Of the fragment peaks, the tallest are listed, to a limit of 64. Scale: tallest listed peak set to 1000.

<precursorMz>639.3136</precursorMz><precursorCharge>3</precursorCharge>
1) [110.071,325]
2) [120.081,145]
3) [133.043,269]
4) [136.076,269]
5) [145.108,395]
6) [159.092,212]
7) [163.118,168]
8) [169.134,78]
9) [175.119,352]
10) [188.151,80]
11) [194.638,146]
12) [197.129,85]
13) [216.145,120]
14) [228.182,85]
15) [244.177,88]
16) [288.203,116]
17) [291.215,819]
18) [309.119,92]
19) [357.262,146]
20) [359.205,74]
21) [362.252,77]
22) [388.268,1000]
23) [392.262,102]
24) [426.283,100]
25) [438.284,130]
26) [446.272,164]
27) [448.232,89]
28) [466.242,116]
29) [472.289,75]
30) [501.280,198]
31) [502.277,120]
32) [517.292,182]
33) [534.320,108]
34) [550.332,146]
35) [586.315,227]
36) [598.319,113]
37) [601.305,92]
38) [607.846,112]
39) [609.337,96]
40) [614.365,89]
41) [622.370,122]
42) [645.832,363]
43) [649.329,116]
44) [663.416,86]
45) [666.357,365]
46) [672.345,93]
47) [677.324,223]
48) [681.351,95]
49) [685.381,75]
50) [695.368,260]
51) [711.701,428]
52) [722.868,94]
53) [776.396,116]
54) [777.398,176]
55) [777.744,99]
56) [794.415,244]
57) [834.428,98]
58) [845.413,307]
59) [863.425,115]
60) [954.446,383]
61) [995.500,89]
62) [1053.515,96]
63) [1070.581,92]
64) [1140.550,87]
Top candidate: [iTRAQ4plex]-VLC[Carbamidomethyl]C[Carbamidomethyl]VSVC[Carbamidomethyl]QGYSALR (99%)
Precursor error: -2.4 ppm
Share of listed intensity explained: 36%
Bond coverage: 13 of 14
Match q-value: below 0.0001
From protein: Monoacylglycerol lipase ABHD2 (Abhd2, Q9QXM0)
Protein positions: 227-241
Measured neutral mass: 1914.919 Da
Order not fixed by the main ion series: S12-A13
Assigned peaks:
- 175.119: y1
- 288.203: y2
- 446.272: y4
- 609.337: y5
- 666.357: y6
- 794.415: y7
- 954.446: y8
- 1053.515: y9
- 1140.550: y10
- 244.177: b1
- 357.262: b2
- 517.292: b3
- 677.324: b4
- 776.396: b5
- 863.425: b6
- 649.329: y6-NH3
- 845.413: b6-H2O
- 133.043: immonium C(cam)
- 136.076: immonium Y
- 145.108: whole tag

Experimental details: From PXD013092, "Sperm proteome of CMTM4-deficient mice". Sample organism: Mus musculus. Sample details: material: sperm; itraq mix: Cmtm4 knockout and wild type. Proteins were proteolysed with trypsin. Instrument | Q Exactive.